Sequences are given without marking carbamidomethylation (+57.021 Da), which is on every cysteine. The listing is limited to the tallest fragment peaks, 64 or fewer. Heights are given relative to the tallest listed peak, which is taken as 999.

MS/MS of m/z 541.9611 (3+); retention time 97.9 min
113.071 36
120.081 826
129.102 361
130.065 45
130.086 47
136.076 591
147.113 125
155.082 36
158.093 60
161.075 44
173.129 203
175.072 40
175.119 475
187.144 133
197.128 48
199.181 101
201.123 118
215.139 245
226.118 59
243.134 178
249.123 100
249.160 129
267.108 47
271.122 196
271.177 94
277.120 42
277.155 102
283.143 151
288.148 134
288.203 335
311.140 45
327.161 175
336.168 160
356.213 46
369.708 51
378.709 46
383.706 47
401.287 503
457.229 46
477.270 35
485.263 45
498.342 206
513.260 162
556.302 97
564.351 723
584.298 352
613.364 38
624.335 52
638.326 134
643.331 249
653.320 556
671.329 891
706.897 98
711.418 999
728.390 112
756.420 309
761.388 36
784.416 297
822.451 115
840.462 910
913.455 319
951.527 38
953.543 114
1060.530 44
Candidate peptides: {"MRPGAASIEFYLLR": "50%", "MRPGAASLEFYLLR": "50%"}
The I/L forms fit the peaks equally well.
Ion assignments under the best match:
  711.418 y5
  840.462 y6
  671.329 b7
  120.081 imm F
  564.351 y4
  136.076 imm Y
  653.320 b7-H2O
  401.287 y3
  175.119 y1
  584.298 b6
  288.203 y2
  913.455 b9
  756.420 a8
  784.416 b8
  643.331 a7
  215.139 int. IE-CO
  173.129 int. SI-CO
  271.122 b2-NH3
  243.134 int. IE
  327.161 b7-H2O^2+
  513.260 b5
  336.168 b7^2+
  283.143 int. FY-CO
  288.148 b2
  249.160 int. YL-CO
  201.123 int. SI
  822.451 y6-H2O
  953.543 y7
  277.155 int. YL
  249.123 int. EF-CO
  556.302 a6
  271.177 y2-NH3
  158.093 y1-NH3
  226.118 int. PGA
  383.706 b8-H2O^2+
  356.213 y5^2+
  457.229 b9^2+
  311.140 int. FY
  485.263 a5
  1060.530 b10
  277.120 int. EF
  155.082 int. PG

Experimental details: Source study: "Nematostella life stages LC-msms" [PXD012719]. The sample derives from Nematostella vectensis. Proteins were proteolysed with trypsin. The fragmentation method was HCD, and the measurements were made on Q Exactive.